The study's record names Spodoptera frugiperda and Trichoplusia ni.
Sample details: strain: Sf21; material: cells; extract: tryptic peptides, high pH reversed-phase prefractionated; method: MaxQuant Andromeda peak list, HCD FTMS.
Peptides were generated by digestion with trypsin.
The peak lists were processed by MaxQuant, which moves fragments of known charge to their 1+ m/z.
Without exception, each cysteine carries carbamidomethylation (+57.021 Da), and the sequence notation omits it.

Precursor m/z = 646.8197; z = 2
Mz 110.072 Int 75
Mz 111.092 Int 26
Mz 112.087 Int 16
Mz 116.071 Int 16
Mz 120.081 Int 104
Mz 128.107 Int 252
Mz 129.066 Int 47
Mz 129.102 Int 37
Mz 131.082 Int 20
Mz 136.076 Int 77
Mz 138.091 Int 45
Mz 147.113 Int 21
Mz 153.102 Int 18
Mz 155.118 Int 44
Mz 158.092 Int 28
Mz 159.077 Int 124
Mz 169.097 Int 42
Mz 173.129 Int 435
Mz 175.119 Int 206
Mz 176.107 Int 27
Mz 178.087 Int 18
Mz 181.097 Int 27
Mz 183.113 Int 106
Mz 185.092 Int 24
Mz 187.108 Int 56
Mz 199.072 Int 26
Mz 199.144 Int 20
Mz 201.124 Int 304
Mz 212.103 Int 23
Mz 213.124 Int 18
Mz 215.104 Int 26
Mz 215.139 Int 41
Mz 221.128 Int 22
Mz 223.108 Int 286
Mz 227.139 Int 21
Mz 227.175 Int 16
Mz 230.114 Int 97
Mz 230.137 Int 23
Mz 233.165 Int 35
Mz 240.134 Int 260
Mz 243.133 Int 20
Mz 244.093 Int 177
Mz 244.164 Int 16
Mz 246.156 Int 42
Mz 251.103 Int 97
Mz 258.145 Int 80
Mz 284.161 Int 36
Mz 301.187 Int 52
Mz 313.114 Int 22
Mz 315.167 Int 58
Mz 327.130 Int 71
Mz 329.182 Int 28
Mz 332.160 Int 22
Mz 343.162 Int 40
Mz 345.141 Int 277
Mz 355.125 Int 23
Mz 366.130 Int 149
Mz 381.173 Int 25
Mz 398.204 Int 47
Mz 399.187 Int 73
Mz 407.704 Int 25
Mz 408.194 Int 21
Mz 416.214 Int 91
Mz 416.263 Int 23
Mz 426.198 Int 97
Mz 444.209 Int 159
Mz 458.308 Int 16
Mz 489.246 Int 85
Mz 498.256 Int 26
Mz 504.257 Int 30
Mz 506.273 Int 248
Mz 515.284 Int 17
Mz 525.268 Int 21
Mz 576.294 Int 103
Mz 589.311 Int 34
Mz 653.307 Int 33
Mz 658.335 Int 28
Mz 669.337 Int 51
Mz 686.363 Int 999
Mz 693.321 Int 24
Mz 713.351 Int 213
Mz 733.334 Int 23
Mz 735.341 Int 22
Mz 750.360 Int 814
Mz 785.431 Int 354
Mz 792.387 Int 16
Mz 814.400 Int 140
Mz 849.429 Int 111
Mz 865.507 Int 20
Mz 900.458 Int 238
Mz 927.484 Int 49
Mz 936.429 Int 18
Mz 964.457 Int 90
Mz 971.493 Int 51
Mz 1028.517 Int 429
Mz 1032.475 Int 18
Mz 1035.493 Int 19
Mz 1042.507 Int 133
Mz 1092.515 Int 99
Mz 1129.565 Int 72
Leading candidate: VTGADVPM[Oxidation]PYAR [secure]
PTMs: oxidation on M8
Error: +1.4 ppm
Order not fixed by the main ion series: V1-T2, P9-Y10
Matched peaks:
112.087: R-NH3 immonium
136.076: Y immonium
158.092: y1-NH3
173.129: a2
175.119: y1
183.113: b2-H2O
201.124: b2
212.103: internal TGA-H2O
230.114: internal TGA
240.134: b3-H2O
244.093: internal GAD
246.156: y2
258.145: b3
301.187: a4
329.182: b4
332.160: internal PYA
343.162: internal GADV
345.141: internal TGAD
416.214: a5
426.198: b5-H2O
444.209: b5
489.246: y4-NH3
506.273: y4
525.268: b6-H2O
589.311: y5-CH4SO
653.307: y5
686.363: y6-CH4SO
733.334: y6-NH3
750.360: y6
785.431: y7-CH4SO
849.429: y7
900.458: y8-CH4SO
964.457: y8
971.493: y9-CH4SO
1028.517: y10-CH4SO
1035.493: y9
1092.515: y10
1129.565: y11-CH4SO